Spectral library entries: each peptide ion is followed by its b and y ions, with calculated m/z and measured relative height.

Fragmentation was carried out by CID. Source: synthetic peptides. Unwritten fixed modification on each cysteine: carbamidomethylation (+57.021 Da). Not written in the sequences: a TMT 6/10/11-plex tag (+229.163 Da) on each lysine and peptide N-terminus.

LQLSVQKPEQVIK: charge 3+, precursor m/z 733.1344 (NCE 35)
628.411; I=10000 (b7++)
942.582; I=8101 (y6)
928.074; I=4700 (y12++)
855.022; I=3601 (b11++)
864.045; I=3601 (y11++)
650.424; I=3401 (y7++)
376.276; I=3101 (y1)
489.360; I=2900 (y2)
471.313; I=2500 (b2)
805.488; I=2500 (b10++)
716.487; I=2100 (y4)
807.503; I=2000 (y10++)
898.556; I=1899 (b6)
911.564; I=1700 (b12++)
584.397; I=1500 (b3)
741.458; I=1500 (b9++)
343.254; I=1400 (b1)
588.428; I=1300 (y3)
770.497; I=1300 (b5)
714.453; I=1200 (y8++)
671.429; I=1000 (b4)
763.987; I=1000 (y9++)
1255.814; I=500 (b7)
676.937; I=300 (b8++)
845.529; I=300 (y5)
1299.840; I=200 (y7)
1427.899; I=200 (y8)
1481.909; I=100 (b9)

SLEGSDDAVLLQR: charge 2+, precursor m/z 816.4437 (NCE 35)
699.451; I=10000 (y6)
933.436; I=7100 (b7)
1073.559; I=3601 (y10)
559.329; I=3301 (b3)
1103.542; I=2500 (b9)
1004.473; I=1700 (b8)
1216.626; I=1600 (b10)
1202.601; I=1300 (y11)
317.202; I=1100 (b1)
430.286; I=1100 (b2)
1315.685; I=1100 (y12)
529.346; I=900 (y4)
1457.769; I=900 (b12)
1329.710; I=800 (b11)
703.382; I=700 (b5)
616.350; I=600 (b4)
929.505; I=500 (y8)
416.262; I=400 (y3)
1016.537; I=400 (y9)
628.414; I=300 (y5)
303.178; I=200 (y2)
818.409; I=200 (b6)

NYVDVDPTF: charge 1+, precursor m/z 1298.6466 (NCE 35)
935.467; I=10000 (b6)
721.372; I=5601 (b4)
820.440; I=2800 (b5)
606.345; I=1200 (b3)
507.276; I=1000 (b2)
1133.568; I=800 (b8)
479.214; I=400 (y4)
578.282; I=200 (y5)
792.377; I=200 (y7)
1032.520; I=200 (b7)

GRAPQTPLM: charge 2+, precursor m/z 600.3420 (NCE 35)
525.817; I=10000 (b8++)
469.274; I=5527 (b7++)
840.489; I=1842 (b6)
360.195; I=1578 (y3)
420.748; I=1578 (b6++)
461.243; I=1578 (y4)
443.293; I=1316 (b2)
514.330; I=1053 (b3)
739.441; I=1053 (b5)
370.224; I=789 (b5++)
686.354; I=789 (y6)
263.142; I=526 (y2)
306.195; I=263 (b4++)
757.391; I=263 (y7)

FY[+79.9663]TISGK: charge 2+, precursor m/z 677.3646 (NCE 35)
520.329; I=10000 (y3)
433.297; I=6499 (y2)
734.461; I=6201 (y5)
977.491; I=6001 (y6)
620.268; I=5000 (b2)
978.453; I=4299 (b6)
377.239; I=4099 (b1)
633.413; I=3999 (y4)
834.400; I=3899 (b4)
376.276; I=3301 (y1)
721.316; I=1801 (b3)
921.432; I=1500 (b5)

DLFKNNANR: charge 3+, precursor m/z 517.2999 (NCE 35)
688.390; I=10000 (b8++)
603.351; I=7798 (y8++)
595.850; I=4600 (b6++)
631.369; I=4199 (b7++)
481.807; I=3501 (b4++)
345.197; I=3101 (b1)
175.119; I=2400 (y1)
538.829; I=2400 (b5++)
458.281; I=1600 (b2)
473.275; I=1400 (y6++)
546.809; I=1300 (y7++)
474.242; I=800 (y4)
605.350; I=700 (b3)
360.199; I=600 (y3)
588.285; I=600 (y5)
294.646; I=300 (y5++)
289.162; I=200 (y2)
945.543; I=100 (y6)

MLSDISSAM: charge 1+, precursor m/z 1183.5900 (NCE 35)
676.354; I=10000 (b4)
1034.539; I=4700 (b8)
789.438; I=4500 (b5)
876.470; I=3501 (b6)
963.502; I=3101 (b7)
474.295; I=1000 (b2)
561.327; I=800 (b3)
361.211; I=500 (b1)

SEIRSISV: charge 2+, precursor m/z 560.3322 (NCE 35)
674.420; I=10000 (y6)
446.245; I=9443 (b2)
501.793; I=7222 (b7++)
358.219; I=3889 (b4++)
402.235; I=2222 (y7++)
458.277; I=2222 (b6++)
205.118; I=1111 (y2)
317.202; I=1111 (b1)
803.462; I=555 (y7)

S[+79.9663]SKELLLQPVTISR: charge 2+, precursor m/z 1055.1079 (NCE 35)
867.994; I=10000 (b11++)
672.404; I=1400 (y6)
857.027; I=1400 (y13++)
1026.631; I=1200 (y9)
800.462; I=600 (y7)
913.547; I=600 (y8)
970.501; I=500 (b4)
1139.715; I=500 (y10)
1437.812; I=500 (b8)
1309.753; I=300 (b7)
476.283; I=200 (y4)
924.536; I=200 (b12++)
1196.669; I=200 (b6)
1268.757; I=200 (y11)
1713.047; I=200 (y13)
655.380; I=100 (b7++)
719.410; I=100 (b8++)
813.511; I=100 (y12++)
968.052; I=100 (b13++)
1626.015; I=100 (y12)

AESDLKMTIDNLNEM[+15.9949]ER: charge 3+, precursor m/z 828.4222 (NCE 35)
807.367; I=10000 (y6)
781.929; I=1100 (b10++)
926.479; I=800 (y13++)
632.309; I=700 (b4)
921.409; I=400 (y7)
724.415; I=300 (b9++)
551.829; I=200 (b6++)
667.873; I=200 (b8++)
838.950; I=200 (b11++)
895.492; I=200 (b12++)
1017.035; I=200 (b14++)
1027.508; I=200 (y15++)
1155.074; I=200 (b16++)
617.349; I=100 (b7++)

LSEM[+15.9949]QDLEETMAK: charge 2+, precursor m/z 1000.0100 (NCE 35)
1050.570; I=10000 (y7)
949.450; I=8115 (b6)
679.401; I=4348 (y4)
937.486; I=4204 (y6)
376.276; I=3914 (y1)
808.444; I=3767 (y5)
559.329; I=3333 (b3)
828.887; I=3044 (y12++)
578.353; I=2610 (y3)
1165.597; I=2463 (y8)
1656.766; I=2319 (y12)
447.313; I=2174 (y2)
1293.656; I=2029 (y9)
1191.576; I=1884 (b8)
343.254; I=1740 (b1)
1320.619; I=1740 (b9)
1623.744; I=1740 (b12)
430.286; I=1305 (b2)
834.423; I=1305 (b5)
1440.691; I=1305 (y10)
1062.534; I=1014 (b7)
706.364; I=870 (b4)
1421.667; I=870 (b10)
785.371; I=435 (y11++)
1552.707; I=435 (b11)
1569.734; I=435 (y11)
469.247; I=290 (y6++)

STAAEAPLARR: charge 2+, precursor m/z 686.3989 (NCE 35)
1197.679; I=10000 (b10)
599.343; I=5371 (b10++)
560.324; I=2837 (b4)
760.404; I=2686 (b6)
489.287; I=1791 (b3)
612.394; I=1194 (y5)
689.367; I=1194 (b5)
528.301; I=1045 (y10++)
1041.578; I=895 (b9)
418.250; I=746 (b2)
317.202; I=597 (b1)
970.541; I=597 (b8)
812.474; I=448 (y7)
883.511; I=448 (y8)
515.341; I=298 (y4)
954.548; I=298 (y9)
1055.596; I=298 (y10)
331.220; I=149 (y2)
342.219; I=149 (y6++)
402.257; I=149 (y3)
857.457; I=149 (b7)